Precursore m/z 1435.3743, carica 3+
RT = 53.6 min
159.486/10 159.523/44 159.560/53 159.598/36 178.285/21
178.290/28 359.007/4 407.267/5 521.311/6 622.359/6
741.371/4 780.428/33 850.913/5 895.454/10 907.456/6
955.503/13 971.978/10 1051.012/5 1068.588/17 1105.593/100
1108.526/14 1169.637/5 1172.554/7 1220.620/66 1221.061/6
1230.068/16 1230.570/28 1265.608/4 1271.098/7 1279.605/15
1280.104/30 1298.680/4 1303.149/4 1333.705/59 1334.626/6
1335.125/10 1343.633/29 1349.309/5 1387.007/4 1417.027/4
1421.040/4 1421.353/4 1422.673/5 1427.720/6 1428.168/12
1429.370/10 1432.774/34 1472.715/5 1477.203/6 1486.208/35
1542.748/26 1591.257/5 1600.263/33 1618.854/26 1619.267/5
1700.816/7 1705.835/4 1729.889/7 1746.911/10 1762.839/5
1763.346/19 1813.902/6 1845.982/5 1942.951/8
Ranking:
#1 KSYPQHTIITEESGELEGTDQDVQWVIDPLDGTTNFIK: 0.99
PTMs: none
Molecular formula: C190H291N47O67
Share of listed intensity explained: 76%
Bonds covered: 24 of 37
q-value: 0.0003
From protein: Nus factor SuhB (suhB, P0ADG6)
Species: Escherichia coli
Order taken from the database: K1-H6, T7-I8, S13-E15, G18-T19, P29-L30, G32-T33, F36-K38
Peak assignments:
- y3, 407.267
- y4, 521.311
- y5, 622.359
- y7, 780.428
- y8, 895.454
- y10, 1105.593
- y11, 1220.620
- y12, 1333.705
- y13, 1432.774
- y14, 1618.854
- y15, 1746.911
- y16, 1845.982
- b6, 741.371
- b8, 955.503
- b9, 1068.588
- b10, 1169.637
- b11, 1298.680
- b12, 1427.720
- b15, 1700.816
- b15^2, 850.913
- b16, 1813.902
- b16^2, 907.456
- b17, 1942.951
- b17^2, 971.978
- b19^2, 1051.012
- b20^2, 1108.526
- b21^2, 1172.554
- b22^2, 1230.068
- b23^2, 1279.605
- b24^2, 1343.633
- b26^2, 1486.208
- b27^2, 1542.748
- b28^2, 1600.263
- b31^2, 1762.839
- y15-NH3, 1729.889
- b22-H2O^2, 1221.061
- b23-NH3^2, 1271.098
- b24-H2O^2, 1334.626
- b24-NH3^2, 1335.125
- b25-NH3^2, 1428.168
- b26-H2O^2, 1477.203
- b28-H2O^2, 1591.257
- precursor-H2O^3, 1429.370
- b22^2 13C, 1230.570
- b23^2 13C, 1280.104
- b31^2 13C, 1763.346

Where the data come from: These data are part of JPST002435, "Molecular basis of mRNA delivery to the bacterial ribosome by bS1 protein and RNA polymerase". Sample organism: Escherichia coli. Sample conditions: fraction: peptide SEC fraction 5. Digestion enzyme: trypsin. Acquisition details: instrument Orbitrap Fusion Lumos, fragmentation HCD.